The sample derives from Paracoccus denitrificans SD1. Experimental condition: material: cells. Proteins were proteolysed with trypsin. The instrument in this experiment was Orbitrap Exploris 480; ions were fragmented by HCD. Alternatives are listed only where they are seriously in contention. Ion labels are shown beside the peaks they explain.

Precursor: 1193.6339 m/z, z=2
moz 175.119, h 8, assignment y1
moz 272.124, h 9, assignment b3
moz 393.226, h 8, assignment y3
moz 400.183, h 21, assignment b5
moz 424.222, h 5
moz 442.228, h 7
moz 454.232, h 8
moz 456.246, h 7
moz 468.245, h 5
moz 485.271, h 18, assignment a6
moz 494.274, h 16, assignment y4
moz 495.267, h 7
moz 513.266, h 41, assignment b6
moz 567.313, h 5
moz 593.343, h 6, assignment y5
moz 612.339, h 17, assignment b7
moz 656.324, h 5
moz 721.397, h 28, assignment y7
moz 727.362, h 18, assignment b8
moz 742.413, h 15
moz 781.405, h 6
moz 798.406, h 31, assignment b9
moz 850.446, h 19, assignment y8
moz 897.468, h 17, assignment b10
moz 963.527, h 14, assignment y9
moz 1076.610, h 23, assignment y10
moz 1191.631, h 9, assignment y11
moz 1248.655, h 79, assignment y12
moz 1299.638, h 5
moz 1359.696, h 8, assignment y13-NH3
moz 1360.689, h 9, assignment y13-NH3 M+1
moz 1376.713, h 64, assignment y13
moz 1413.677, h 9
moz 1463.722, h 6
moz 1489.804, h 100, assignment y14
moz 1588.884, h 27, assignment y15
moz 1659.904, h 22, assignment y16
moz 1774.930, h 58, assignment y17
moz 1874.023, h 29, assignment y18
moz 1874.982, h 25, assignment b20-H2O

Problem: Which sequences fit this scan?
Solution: {"AAEAGLVDAVIQGDLLEGAVTFAR": 0.99}

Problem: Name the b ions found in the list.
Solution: b3, b5, b6, b7, b8, b9 and b10.

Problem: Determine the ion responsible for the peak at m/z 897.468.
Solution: Peak m/z 897.468 -> b10: the first 10 residues (AAEAGLVDAV), charge 1+.